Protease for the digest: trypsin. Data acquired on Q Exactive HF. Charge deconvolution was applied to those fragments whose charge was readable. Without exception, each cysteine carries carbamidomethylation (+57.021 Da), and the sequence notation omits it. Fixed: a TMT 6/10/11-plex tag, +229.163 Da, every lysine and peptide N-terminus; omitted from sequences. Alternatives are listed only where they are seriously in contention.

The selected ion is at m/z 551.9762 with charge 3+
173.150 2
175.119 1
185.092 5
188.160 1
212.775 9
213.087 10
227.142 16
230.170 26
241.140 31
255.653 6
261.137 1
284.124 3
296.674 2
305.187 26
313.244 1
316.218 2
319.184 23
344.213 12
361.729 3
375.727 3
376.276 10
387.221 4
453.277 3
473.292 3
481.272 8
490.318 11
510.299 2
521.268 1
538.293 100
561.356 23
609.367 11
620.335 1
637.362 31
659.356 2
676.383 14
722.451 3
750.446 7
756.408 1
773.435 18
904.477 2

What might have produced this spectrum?
NHGVIMPDANK (high)

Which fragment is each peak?
376.276 y1 | 490.318 y2 | 561.356 y3 | 676.383 y4 | 773.435 y5 | 387.221 y5++ | 904.477 y6 | 344.213 b1 | 481.272 b2 | 241.140 b2++ | 538.293 b3 | 637.362 b4 | 319.184 b4++ | 750.446 b5 | 375.727 b5++ | 473.292 y2-NH3 | 659.356 y4-NH3 | 756.408 y5-NH3 | 521.268 b3-NH3 | 261.137 b3-NH3++ | 620.335 b4-NH3 | 316.218 a1 | 453.277 a2 | 510.299 a3 | 609.367 a4 | 722.451 a5 | 185.092 int PD-CO | 213.087 int PD | 284.124 int PDA | 230.170 intact tag

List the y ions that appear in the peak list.
y1, y2, y3, y4, y5 and y6.

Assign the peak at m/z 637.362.
The signal at m/z 637.362 is annotated b4: the first 4 residues (NHGV), charge 1+.